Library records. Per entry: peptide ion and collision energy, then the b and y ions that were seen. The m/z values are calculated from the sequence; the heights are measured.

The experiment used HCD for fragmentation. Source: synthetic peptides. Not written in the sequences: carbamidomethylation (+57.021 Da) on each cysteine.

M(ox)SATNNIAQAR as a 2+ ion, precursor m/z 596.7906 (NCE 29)
175.119 13 y1
235.075 87 b2
246.156 27 y2
306.112 40 b3
374.215 32 y3
393.714 1 y7^2
407.159 12 b4
444.238 3 y8^2
445.252 100 y4
479.757 2 y9^2
521.202 4 b5
558.336 29 y5
635.245 5 b6
672.379 37 y6
748.329 7 b7
786.422 51 y7
819.367 2 b8
887.469 93 y8
947.425 1 b9
958.506 49 y9
1018.462 1 b10
1045.538 18 y10

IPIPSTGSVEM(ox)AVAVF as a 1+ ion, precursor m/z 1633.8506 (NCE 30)
211.144 35 b2
324.228 33 b3
508.313 15 b5
609.361 27 b6
753.414 60 b8
852.483 77 b9
981.525 90 b10
1128.561 33 b11
1199.598 85 b12
1298.666 100 b13
1310.630 95 y13
1369.703 82 b14
1468.772 48 b15

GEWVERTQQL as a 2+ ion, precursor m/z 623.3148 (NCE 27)
132.102 7 y1
187.071 15 b2
260.160 17 y2
373.151 50 b3
472.219 11 b4
493.738 6 b8^2
530.283 12 y8^2
557.767 13 b9^2
601.262 4 b5
645.368 26 y5
757.363 39 b6
774.410 100 y6
858.410 15 b7
873.479 87 y7
986.469 59 b8
1059.558 40 y8
1114.528 9 b9

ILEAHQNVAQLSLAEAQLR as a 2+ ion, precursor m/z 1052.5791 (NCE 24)
487.299 33 y4
564.314 67 b5
687.378 33 y6
692.373 67 b6
839.455 67 y15^2
874.974 67 y16^2
887.495 67 y8
905.484 67 b8
939.495 33 y17^2
1000.579 33 y9
1128.637 33 y10
1199.674 100 y11
1217.664 33 b11
1412.786 67 y13
1540.844 67 y14

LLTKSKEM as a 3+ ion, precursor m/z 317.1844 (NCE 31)
150.058 55 y1
227.175 7 b2
279.101 11 y2
311.665 26 y5^2
362.189 58 y6^2
407.196 35 y3
418.731 21 y7^2
494.228 100 y4
622.323 86 y5
723.371 59 y6

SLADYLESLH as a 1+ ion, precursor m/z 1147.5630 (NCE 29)
156.077 91 y1
201.123 16 b2
269.161 33 y2
272.160 6 b3
356.193 100 y3
387.187 38 b4
485.235 71 y4
550.251 52 b5
598.320 40 y5
663.335 39 b6
761.383 51 y6
792.377 33 b7
876.410 17 y7
879.409 33 b8
947.447 21 y8
992.494 17 b9

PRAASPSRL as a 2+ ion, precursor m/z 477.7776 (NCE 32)
132.102 7 y1
254.161 39 b2
290.664 9 b6^2
396.235 5 b4
412.230 58 b8^2
429.251 13 y8^2
472.288 13 y4
483.267 52 b5
559.320 19 y5
630.357 26 y6
667.352 24 b7
701.394 100 y7

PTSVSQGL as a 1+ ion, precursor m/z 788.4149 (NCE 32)
132.102 13 y1
199.108 84 b2
286.140 100 b3
317.182 34 y3
385.208 97 b4
404.214 43 y4
472.240 61 b5
503.282 22 y5
600.299 37 b6
657.320 34 b7

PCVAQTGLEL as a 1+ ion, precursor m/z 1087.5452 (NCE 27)
258.091 19 b2
357.159 43 b3
428.196 37 b4
532.298 5 y5
556.255 67 b5
657.302 43 b6
660.356 25 y6
714.324 16 b7
731.393 14 y7
827.408 60 b8
830.462 7 y8
956.451 100 b9

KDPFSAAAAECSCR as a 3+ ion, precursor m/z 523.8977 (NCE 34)
175.119 24 y1
244.129 17 b2
291.610 9 y4^2
323.663 5 b6^2
335.150 10 y2
359.182 10 b7^2
394.701 7 b8^2
422.182 51 y3
488.250 3 b4
575.282 8 b5
582.212 100 y4
646.320 53 b6
711.255 79 y5
717.357 46 b7
782.292 61 y6
788.394 37 b8
853.329 33 y7
859.431 8 b9
924.366 7 y8

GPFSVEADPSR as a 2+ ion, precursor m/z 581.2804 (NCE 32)
155.081 49 b2
175.119 7 y1
262.151 2 y2
302.150 16 b3
359.204 100 y3
389.182 11 b4
474.231 10 y4
488.250 3 b5
545.268 26 y5
552.770 4 y10^2
617.293 1 b6
674.310 70 y6
773.379 33 y7
803.357 1 b8
860.411 59 y8
1007.479 25 y9

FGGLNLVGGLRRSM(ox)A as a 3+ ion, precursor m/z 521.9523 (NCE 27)
205.097 14 b2
262.119 10 b3
375.203 2 b4
432.229 5 y8^2
481.764 11 y9^2
538.306 9 y10^2
595.327 39 y11^2
651.869 10 y12^2
680.380 58 y13^2
708.891 100 y14^2

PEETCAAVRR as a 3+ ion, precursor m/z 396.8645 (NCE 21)
175.119 2 y1
227.103 12 b2
356.145 2 b3
366.700 2 y6^2
417.224 12 y7^2
481.745 73 y8^2
507.737 2 b9^2
546.267 100 y9^2